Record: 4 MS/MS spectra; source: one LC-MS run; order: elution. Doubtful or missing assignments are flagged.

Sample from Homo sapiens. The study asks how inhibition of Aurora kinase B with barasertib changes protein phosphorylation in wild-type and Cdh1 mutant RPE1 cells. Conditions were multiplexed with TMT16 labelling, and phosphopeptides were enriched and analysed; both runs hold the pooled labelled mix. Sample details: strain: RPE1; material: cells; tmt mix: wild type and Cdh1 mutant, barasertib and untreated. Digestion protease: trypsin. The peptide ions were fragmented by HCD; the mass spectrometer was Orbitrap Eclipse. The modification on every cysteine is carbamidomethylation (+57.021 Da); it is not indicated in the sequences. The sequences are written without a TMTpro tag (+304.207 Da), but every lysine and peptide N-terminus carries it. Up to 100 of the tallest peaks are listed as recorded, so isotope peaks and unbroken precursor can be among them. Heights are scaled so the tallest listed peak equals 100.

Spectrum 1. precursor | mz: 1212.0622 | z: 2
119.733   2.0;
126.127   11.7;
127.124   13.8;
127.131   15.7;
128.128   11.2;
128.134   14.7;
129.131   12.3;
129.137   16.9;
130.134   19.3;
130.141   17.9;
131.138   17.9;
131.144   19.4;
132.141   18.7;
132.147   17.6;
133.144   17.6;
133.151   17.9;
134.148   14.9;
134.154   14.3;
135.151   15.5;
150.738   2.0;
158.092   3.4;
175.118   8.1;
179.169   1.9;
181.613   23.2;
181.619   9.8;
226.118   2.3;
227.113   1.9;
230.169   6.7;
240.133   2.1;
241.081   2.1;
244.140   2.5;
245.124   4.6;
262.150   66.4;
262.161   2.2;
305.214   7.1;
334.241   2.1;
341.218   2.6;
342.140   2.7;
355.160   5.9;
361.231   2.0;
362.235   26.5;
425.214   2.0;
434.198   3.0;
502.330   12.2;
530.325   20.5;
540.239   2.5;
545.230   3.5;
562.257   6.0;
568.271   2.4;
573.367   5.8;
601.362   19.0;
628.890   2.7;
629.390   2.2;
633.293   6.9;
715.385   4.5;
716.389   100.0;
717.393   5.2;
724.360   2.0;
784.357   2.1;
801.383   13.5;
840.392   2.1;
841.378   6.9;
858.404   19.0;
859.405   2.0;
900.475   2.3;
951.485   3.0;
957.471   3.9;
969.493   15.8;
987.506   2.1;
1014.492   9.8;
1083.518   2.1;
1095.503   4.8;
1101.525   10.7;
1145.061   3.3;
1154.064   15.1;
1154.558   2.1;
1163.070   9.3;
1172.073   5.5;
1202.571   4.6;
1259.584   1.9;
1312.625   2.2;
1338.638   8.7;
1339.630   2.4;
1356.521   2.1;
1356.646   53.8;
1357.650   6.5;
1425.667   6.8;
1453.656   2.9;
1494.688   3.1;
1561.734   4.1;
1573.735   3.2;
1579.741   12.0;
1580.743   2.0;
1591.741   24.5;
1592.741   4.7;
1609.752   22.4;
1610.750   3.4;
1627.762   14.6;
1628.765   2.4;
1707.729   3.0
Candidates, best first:
1. GQGTSTCSTAGSNSSRGSSSSR (prob. 0.65)
Precursor neutral mass: 2422.110 Da
Matched peaks: 126.127 (reporter ion), 127.124 (reporter ion), 127.131 (reporter ion), 128.128 (reporter ion), 128.134 (reporter ion), 129.131 (reporter ion), 129.137 (reporter ion), 130.134 (reporter ion), 130.141 (reporter ion), 131.138 (reporter ion), 131.144 (reporter ion), 132.141 (reporter ion), 132.147 (reporter ion), 133.144 (reporter ion), 133.151 (reporter ion), 134.148 (reporter ion), 134.154 (reporter ion), 135.151 (reporter ion), 158.092 (y1-NH3), 175.118 (y1), 244.140 (y2-H2O), 245.124 (y2-NH3), 262.150 (y2), 305.214 (cleaved tag), 334.241 (a1), 362.235 (b1), 562.257 (y6-H2O), 1083.518 (b8), 1312.625 (b11)

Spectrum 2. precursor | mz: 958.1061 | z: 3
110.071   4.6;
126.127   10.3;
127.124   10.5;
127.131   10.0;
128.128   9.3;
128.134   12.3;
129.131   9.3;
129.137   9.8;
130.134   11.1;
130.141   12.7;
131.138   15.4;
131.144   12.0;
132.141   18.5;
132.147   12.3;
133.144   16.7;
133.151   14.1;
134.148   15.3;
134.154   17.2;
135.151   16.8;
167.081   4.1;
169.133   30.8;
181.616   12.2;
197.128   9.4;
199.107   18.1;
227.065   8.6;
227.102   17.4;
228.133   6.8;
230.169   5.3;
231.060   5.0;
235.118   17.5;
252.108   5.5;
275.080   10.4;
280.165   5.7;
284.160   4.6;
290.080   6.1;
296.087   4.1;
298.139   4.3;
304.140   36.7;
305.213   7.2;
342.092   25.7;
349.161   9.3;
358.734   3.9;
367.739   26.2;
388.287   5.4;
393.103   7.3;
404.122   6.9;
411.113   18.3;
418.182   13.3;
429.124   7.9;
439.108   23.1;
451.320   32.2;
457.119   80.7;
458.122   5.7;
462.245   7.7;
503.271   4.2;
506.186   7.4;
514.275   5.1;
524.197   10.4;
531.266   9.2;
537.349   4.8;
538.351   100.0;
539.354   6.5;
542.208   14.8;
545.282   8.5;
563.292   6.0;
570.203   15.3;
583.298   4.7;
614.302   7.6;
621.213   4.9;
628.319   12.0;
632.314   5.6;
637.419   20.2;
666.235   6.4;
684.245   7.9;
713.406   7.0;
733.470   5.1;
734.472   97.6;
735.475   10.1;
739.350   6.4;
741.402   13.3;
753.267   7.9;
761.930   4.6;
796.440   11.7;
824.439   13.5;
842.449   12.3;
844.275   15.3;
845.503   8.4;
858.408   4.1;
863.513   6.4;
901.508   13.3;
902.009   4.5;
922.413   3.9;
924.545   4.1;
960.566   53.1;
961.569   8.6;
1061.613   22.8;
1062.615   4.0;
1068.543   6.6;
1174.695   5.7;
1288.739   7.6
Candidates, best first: unassigned
Precursor neutral mass: 2871.296 Da

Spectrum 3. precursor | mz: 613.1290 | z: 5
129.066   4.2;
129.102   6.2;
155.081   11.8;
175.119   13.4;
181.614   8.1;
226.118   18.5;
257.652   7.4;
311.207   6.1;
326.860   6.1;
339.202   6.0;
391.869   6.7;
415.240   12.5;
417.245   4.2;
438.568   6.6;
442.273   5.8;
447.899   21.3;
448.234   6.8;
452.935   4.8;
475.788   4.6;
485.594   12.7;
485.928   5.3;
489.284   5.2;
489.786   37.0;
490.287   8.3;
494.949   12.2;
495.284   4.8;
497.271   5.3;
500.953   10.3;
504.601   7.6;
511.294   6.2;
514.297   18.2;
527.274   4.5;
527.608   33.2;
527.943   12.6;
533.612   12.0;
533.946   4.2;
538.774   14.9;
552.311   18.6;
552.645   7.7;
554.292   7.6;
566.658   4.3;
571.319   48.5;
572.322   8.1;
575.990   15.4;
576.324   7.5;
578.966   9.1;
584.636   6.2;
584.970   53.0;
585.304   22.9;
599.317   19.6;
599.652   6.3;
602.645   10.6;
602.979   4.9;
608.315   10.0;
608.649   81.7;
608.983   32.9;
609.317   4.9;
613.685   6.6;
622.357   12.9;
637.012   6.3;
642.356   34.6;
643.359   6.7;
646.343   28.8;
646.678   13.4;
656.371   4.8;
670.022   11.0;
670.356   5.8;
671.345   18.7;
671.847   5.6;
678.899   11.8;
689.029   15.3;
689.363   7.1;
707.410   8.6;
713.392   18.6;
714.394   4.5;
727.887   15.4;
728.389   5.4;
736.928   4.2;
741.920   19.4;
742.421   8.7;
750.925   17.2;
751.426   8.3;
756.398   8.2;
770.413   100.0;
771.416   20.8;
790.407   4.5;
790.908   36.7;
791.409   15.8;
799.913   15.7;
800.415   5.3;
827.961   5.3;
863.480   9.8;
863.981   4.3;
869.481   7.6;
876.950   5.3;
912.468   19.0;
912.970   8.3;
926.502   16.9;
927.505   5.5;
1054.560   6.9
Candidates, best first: unidentified
Precursor neutral mass: 3060.609 Da

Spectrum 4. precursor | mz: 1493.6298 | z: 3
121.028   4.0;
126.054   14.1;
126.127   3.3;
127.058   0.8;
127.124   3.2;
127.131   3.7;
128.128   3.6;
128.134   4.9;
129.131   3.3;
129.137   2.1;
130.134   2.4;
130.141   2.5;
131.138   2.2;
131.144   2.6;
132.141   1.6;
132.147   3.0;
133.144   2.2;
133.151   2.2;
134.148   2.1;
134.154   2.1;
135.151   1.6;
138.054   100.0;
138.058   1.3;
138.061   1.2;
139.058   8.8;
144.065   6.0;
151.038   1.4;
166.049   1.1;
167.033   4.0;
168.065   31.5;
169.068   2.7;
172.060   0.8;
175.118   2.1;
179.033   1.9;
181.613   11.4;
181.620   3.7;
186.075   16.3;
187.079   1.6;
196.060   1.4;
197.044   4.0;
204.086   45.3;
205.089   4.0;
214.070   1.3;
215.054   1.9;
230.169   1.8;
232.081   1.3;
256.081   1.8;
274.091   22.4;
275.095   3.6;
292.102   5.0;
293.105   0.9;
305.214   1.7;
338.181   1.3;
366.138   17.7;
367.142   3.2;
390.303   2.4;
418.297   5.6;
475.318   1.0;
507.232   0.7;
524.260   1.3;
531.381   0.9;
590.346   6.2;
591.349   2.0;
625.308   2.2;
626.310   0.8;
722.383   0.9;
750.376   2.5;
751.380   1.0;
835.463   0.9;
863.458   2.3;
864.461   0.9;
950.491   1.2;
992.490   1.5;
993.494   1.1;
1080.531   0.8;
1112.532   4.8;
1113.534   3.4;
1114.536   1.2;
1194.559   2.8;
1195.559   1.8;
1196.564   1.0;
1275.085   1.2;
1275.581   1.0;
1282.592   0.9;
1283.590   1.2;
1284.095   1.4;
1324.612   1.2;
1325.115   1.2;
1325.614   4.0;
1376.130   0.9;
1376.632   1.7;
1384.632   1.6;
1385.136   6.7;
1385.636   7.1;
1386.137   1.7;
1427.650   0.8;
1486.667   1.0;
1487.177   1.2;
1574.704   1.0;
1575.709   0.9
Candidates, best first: unknown
Precursor neutral mass: 4477.868 Da